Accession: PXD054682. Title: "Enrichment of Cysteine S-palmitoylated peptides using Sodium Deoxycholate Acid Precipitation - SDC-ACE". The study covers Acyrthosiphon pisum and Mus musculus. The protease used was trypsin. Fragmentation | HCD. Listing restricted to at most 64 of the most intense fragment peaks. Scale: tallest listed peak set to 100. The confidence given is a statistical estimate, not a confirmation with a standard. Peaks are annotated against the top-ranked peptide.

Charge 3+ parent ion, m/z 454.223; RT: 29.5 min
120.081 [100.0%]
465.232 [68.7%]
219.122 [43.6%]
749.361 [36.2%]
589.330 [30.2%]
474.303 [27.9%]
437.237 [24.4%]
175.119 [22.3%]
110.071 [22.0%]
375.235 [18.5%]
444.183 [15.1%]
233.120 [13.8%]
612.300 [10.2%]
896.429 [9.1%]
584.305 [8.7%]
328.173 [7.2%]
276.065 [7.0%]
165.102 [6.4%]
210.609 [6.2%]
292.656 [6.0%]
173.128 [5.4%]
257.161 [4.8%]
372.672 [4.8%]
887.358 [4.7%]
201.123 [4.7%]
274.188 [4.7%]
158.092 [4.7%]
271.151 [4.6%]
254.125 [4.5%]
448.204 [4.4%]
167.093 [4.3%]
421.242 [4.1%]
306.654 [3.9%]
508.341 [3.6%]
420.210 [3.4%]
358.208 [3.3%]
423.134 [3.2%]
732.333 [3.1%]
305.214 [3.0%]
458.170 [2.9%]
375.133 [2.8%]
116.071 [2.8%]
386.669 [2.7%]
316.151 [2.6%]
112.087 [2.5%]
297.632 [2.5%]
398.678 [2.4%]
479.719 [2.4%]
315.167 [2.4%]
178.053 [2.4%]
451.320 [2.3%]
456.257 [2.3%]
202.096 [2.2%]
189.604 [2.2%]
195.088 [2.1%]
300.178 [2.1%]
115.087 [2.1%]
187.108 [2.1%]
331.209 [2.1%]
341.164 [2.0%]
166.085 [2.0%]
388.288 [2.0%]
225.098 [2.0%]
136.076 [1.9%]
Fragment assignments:
| m/z | ion |
|---|---|
| 110.071 | H immonium |
| 112.087 | R-NH3 immonium |
| 120.081 | F immonium |
| 158.092 | y_1-NH3 |
| 167.093 | int. GH-CO |
| 173.128 | int. VT-CO |
| 175.119 | y_1 |
| 195.088 | int. GH |
| 201.123 | int. VT |
| 233.120 | b_4²⁺ |
| 254.125 | b_2-NH3 |
| 257.161 | y_2-NH3 |
| 271.151 | b_2 |
| 274.188 | y_2 |
| 276.065 | int. C(cam)D |
| 300.178 | a_3 |
| 306.654 | b_5²⁺ |
| 316.151 | int. DVT |
| 328.173 | b_3 |
| 358.208 | y_3-NH3 |
| 375.133 | int. C(cam)DV |
| 375.235 | y_3 |
| 386.669 | b_6²⁺ |
| 423.134 | int. FC(cam)D |
| 437.237 | a_4 |
| 444.183 | b_7²⁺ |
| 448.204 | b_4-NH3 |
| 465.232 | b_4 |
| 474.303 | y_4 |
| 584.305 | a_5 |
| 589.330 | y_5 |
| 612.300 | b_5 |
| 732.333 | y_6-NH3 |
| 749.361 | y_6 |
| 887.358 | b_7 |
| 896.429 | y_7 |
Plausible peptides:
- NRGHFC(cam)DVTVR | 0.99
Chemical formula: C56H89N21O17S; Intensity explained: 80%; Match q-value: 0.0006; Source protein: Zinc finger and BTB domain-containing protein 20 (Zbtb20, Q8K0L9); Neutral mass: 1359.647 Da; Order taken from the database: N1-R2